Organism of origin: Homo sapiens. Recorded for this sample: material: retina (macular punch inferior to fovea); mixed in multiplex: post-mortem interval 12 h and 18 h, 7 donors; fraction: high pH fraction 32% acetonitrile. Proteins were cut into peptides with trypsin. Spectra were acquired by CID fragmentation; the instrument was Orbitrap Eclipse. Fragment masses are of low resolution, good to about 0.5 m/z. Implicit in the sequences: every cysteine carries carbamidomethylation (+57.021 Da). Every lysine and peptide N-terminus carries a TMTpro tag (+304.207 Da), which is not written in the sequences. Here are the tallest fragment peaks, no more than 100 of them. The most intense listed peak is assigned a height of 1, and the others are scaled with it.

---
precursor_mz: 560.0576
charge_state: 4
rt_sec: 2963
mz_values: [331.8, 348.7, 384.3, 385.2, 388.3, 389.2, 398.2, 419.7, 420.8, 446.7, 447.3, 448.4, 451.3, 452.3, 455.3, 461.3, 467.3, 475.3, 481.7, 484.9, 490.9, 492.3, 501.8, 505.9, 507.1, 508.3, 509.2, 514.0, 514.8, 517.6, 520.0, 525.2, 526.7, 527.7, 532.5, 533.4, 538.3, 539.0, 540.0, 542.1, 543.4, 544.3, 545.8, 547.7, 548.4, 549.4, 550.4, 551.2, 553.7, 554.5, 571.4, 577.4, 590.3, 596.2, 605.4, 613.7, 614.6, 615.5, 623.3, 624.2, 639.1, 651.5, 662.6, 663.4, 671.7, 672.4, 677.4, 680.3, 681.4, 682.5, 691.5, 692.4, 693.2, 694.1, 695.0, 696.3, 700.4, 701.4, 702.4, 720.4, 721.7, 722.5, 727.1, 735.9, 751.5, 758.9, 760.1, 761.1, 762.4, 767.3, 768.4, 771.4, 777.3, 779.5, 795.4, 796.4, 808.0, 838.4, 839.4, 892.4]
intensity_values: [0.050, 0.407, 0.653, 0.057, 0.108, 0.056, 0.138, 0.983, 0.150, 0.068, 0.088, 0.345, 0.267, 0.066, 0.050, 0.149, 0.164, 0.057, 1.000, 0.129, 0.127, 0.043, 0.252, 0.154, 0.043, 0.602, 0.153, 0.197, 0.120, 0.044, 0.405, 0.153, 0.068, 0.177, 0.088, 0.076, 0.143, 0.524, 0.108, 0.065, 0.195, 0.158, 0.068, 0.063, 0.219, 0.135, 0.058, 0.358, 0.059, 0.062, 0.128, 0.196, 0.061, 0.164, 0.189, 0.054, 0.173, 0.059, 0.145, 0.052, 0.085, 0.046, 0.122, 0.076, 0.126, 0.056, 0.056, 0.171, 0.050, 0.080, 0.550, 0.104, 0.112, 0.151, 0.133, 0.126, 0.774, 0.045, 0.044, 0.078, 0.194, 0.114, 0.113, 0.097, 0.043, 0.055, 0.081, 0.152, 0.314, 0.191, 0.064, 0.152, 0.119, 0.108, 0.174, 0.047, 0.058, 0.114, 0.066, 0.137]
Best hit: M[Oxidation]LMAAGDKDGDGK 60% or MLM[Oxidation]AAGDKDGDGK 40%
From protein: Parvalbumin alpha (PVALB, P20472)
Protein positions: 85-97
Protein's organism: Homo sapiens
Observed mass: 2236.201 Da
Fragment assignments (first sequence):
451.3,y(1)
508.3,y(2)
623.3,y(3)
680.3,y(4)
795.4,y(5)
614.6,y(6)^2
700.4,y(8)^2
735.9,y(9)^2
771.4,y(10)^2
696.3,b(3)
767.3,b(4)
838.4,b(5)
448.4,b(6)^2
505.9,b(7)^2
779.5,b(9)^2
808.0,b(10)^2
777.3,y(5)-H2O
509.2,y(2) isotope
624.2,y(3) isotope
681.4,y(4) isotope
768.4,b(4) isotope
796.4,y(5) isotope
839.4,b(5) isotope